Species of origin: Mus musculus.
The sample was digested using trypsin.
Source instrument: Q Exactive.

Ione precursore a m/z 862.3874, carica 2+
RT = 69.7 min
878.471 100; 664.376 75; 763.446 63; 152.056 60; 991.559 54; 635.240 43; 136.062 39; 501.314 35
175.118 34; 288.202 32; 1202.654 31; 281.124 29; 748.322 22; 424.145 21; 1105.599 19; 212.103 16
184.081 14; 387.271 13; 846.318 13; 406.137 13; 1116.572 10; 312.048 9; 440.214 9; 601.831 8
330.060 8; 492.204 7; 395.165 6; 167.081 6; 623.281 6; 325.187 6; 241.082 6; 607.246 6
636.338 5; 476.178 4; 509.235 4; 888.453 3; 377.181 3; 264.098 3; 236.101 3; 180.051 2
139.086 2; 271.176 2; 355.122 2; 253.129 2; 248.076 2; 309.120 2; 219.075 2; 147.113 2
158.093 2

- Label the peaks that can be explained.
  158.093 (y1-NH3+); 175.118 (y1+); 212.103 (int(PN)); 241.082 (b2+); 271.176 (y2-NH3+); 288.202 (y2+); 325.187 (int(PNL)); 355.122 (b3+); 377.181 (int(VYN)); 387.271 (y3+); 424.145 (b4-H3PO4+); 440.214 (int(PNLD)); 501.314 (y4+); 601.831 (y10++); 635.240 (b6-H3PO4+); 636.338 (y11-H3PO4++); 664.376 (y5+); 748.322 (b7-H3PO4+); 763.446 (y6+); 878.471 (y7+); 991.559 (y8+); 1105.599 (y9+); 1202.654 (y10+)

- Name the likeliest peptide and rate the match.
  [Gln->pyro-Glu]-QENS[Phospho]PNLDVYNVIR - confident

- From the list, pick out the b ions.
  b2 and b3.